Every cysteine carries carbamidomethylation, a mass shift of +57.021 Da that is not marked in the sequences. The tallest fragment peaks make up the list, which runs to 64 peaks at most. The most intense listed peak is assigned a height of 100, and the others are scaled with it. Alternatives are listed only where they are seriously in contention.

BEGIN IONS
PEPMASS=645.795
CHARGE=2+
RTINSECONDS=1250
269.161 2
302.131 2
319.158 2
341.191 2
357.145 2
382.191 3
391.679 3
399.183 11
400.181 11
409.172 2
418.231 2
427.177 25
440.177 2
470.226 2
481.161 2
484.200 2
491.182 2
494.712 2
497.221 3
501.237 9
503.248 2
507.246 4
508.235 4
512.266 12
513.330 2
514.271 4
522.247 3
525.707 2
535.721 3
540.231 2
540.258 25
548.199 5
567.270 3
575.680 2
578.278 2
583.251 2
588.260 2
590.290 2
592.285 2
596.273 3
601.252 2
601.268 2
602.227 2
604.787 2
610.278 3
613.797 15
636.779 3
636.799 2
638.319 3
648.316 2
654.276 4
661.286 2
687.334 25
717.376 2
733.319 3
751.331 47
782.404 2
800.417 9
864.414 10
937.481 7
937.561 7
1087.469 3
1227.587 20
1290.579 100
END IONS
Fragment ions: y3 +DGK at 319.158, y5 +ST at 507.246, y6 +M[Oxidation] at 654.276, y7 +P at 751.331, y8 +L at 864.414, y9(2+) +H at 501.237, y11(2+) +SM at 610.278, b4 at 427.177, b5 +L at 540.258, b10 at 1087.469, y3-NH3 at 302.131, y7-CH4SO at 687.334, y7-H2O at 733.319, y8-CH4SO at 800.417, y9-CH4SO at 937.481, y11-CH4SO(2+) at 578.278, y11-H2O(2+) at 601.268, b4-H2O at 409.172, b5-H2O at 522.247, a4 at 399.183, a5 at 512.266, p-CH4SO(2+) at 613.797, p-H2O(2+) at 636.799, p at 1290.579, int MHL at 382.191, int PM[Oxidation]STD at 548.199
Sequence: ASMHLPM[Oxidation]STDGK [near certain]
PTMs: oxidation on M7; Formula: C52H87N15O19S2; Matched intensity: 74%; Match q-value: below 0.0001; From protein: Methylcrotonyl-CoA carboxylase biotin-containing subunit (CCNA_02250, A0A0H3C9X8); Protein positions: 500-511; Species: Caulobacter vibrioides; Precursor neutral mass: 1289.575 Da; Stretches of unproven order: S2-M3, S8-T9, G11-K12

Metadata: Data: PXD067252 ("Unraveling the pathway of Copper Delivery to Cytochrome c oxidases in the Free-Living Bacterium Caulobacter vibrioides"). The sample under study is from Caulobacter vibrioides NA1000. For digestion, trypsin was used. Mass spectrometer: timsTOF Pro.